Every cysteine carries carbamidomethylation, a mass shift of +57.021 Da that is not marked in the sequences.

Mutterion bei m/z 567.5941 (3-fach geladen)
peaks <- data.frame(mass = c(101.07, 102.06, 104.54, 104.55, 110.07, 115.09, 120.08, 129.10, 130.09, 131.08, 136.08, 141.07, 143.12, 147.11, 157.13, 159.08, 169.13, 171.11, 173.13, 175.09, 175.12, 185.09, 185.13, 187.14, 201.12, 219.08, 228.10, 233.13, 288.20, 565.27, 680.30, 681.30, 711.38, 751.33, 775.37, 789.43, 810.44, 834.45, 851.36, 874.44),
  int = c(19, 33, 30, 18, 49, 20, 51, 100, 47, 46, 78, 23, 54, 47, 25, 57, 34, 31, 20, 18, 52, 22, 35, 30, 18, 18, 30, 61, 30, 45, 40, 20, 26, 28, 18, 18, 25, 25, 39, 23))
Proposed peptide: LKDM[Oxidation]EAM[Oxidation]VADGGFER
Est. probability: 90%
Modifications: oxidation on M4 and oxidation on M7 | Precursor error: +3.5 ppm | Backbone bonds with an ion: 5 of 14 | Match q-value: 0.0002 | Protein: Small ribosomal subunit protein uS2 (rpsB, Q7WJ94) | Location: 112-126 | Neutral mass: 1699.760 Da
Interpreted peaks:
ion	m/z
y1	175.12
imm F	120.08
y5	565.27
y6	680.30
b7	851.36
imm E	102.06
y7	751.33

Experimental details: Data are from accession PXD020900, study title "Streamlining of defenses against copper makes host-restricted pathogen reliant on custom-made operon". The analysed material came from Bordetella bronchiseptica. The digest was prepared with trypsin. The data come from Q Exactive.